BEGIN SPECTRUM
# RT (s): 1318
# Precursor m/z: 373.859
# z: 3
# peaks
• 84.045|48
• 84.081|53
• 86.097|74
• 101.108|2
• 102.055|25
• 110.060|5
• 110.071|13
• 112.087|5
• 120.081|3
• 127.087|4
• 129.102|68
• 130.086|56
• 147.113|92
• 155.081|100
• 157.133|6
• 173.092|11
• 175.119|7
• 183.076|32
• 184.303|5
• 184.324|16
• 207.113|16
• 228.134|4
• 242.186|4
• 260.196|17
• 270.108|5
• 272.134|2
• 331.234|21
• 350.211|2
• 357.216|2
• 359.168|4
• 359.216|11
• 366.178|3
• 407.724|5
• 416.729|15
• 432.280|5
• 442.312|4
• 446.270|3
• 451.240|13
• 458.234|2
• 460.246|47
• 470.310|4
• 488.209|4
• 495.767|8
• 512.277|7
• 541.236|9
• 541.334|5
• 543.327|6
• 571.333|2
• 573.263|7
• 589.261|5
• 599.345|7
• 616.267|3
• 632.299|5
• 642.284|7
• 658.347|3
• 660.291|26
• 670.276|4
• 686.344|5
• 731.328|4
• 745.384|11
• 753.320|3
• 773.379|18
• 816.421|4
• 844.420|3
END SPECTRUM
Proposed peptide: EASDRETAIK
Reliability: 99%
Not ruled out: n/a
PTMs: none; Protein match: DEP domain-containing mTOR-interacting protein (DEPTOR, Q8TB45); Protein positions: 78-87; Taxon: Homo sapiens; Residues whose order the peaks leave open: R5-E6
Annotated peaks: 84.045: Imm-E-18; 84.081: Imm-K-17; 86.097: Imm-L/I; 101.108: Imm-K; 102.055: a1; 112.087: Imm-R-17; 129.102: y1-18; 130.086: y1-17; 147.113: y1; 173.092: a2; 183.076: b2-18; 242.186: y2-18; 260.196: y2; 270.108: b3-18; 272.134: int. DR; 331.234: y3; 350.211: y6-18^2; 359.168: int. SDR; 359.216: y6^2; 407.724: y7-18^2; 416.729: y7^2; 432.280: y4; 451.240: y8-18^2; 458.234: int. RETA; 460.246: y8^2; 488.209: int. SDRE; 495.767: y9^2; 541.236: b5-18; 670.276: b6-18

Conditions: The sample was taken from Homo sapiens. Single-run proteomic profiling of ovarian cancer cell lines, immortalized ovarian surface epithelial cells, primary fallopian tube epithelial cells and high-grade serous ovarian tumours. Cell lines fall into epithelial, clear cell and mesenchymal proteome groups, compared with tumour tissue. Recorded for this sample: material: high-grade serous ovarian tumour tissue; clinical group: high-grade serous ovarian cancer. Protein digestion was performed with trypsin. Fragmentation type: HCD.